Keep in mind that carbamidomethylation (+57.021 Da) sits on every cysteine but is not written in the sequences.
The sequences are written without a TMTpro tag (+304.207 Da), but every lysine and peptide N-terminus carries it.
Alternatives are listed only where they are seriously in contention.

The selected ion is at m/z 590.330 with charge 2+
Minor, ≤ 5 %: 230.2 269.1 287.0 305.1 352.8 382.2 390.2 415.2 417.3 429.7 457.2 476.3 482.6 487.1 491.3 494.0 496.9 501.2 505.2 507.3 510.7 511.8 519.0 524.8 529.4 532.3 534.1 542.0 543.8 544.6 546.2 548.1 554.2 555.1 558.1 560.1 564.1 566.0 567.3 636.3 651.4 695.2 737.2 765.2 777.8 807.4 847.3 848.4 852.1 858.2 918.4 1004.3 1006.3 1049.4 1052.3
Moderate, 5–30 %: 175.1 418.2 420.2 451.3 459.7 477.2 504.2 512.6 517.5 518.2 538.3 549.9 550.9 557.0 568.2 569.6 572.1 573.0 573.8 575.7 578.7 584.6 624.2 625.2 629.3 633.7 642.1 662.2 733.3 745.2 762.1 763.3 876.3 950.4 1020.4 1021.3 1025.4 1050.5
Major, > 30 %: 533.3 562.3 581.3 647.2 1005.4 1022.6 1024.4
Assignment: IDETLER, 98%
Modified residues: only the fixed ones; Elemental formula: C44[13C]7H87N11[15N]2O18; Bonds covered: 6 of 6; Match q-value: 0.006; Organism: Homo sapiens; Observed mass: 1178.645 Da
Ions assigned: 175.1 y1+, 287.0 y2-NH3+, 390.2 a1+, 417.3 y3+, 418.2 b1+, 501.2 y4-NH3+, 518.2 y4+, 519.0 y4+ isotope, 533.3 b2+, 581.3 precursor-H2O++, 629.3 y5-H2O+, 647.2 y5+, 662.2 b3+, 745.2 y6-NH3+ or b4-H2O+, 762.1 y6+, 763.3 b4+, 876.3 b5+, 1005.4 b6+, 1006.3 b6+ isotope

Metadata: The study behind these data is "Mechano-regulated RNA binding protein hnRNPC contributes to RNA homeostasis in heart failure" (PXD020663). Biological source: Homo sapiens. Proteins were proteolysed with trypsin. The spectra come from Orbitrap Fusion Lumos, and fragmentation was by CID. Low-resolution MS/MS; allow 0.5 m/z on fragment masses.